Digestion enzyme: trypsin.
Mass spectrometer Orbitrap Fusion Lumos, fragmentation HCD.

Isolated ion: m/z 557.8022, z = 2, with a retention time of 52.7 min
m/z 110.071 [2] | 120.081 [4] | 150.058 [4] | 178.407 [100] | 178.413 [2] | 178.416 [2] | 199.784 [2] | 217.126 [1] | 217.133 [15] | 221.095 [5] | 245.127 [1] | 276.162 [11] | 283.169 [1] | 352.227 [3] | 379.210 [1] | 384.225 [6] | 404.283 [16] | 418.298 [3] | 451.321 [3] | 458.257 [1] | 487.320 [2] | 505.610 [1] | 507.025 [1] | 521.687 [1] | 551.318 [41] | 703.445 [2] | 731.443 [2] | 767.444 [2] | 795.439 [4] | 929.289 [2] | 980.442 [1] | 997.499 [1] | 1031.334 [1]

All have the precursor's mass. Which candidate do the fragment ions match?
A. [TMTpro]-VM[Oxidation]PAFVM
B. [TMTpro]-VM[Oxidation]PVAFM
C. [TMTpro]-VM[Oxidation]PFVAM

C, [TMTpro]-VM[Oxidation]PFVAM.

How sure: 99%
Peak identities:
mz,ion
120.081,imm F
150.058,y1
221.095,y2
404.283,b1
487.320,b2-CH4SO
551.318,b2
731.443,b4-CH4SO
767.444,a4
795.439,b4